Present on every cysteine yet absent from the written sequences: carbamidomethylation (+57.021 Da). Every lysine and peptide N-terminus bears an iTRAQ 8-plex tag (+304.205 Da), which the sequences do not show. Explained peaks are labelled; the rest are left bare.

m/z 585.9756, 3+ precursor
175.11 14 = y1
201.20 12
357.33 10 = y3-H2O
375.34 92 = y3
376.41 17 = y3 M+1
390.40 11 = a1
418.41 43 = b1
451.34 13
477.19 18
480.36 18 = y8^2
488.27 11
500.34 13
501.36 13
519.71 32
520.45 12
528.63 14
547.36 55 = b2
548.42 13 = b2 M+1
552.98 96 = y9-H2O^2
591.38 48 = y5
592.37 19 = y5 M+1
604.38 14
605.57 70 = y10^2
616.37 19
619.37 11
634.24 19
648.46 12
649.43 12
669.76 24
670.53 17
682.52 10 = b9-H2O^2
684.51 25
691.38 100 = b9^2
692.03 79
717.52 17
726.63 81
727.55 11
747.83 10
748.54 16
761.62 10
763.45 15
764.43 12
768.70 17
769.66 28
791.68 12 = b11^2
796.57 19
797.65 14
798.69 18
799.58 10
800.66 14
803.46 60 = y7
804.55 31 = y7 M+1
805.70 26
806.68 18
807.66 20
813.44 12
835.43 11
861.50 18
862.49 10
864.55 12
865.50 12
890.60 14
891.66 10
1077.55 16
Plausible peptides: {"LESYRPDTDLSR": "99%"}
PTMs: only the fixed ones
Theoretical neutral mass: 1754.9106 Da
Precursor error: -3.2 ppm
Explained intensity: 46%
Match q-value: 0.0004
Source protein: Cyclin Y (Ccny, A0A8I5ZU57)
Measured neutral mass: 1754.905 Da
Residues whose order the peaks leave open: S3-Y4, P6-D7, T8-D9, L10-S11

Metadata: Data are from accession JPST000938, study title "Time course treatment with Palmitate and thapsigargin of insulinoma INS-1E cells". This sample is of Rattus rattus origin. Digestion protease: trypsin. Spectra were acquired by CID fragmentation; the instrument was LTQ Orbitrap Velos. Fragment masses are of low resolution, good to about 0.5 m/z.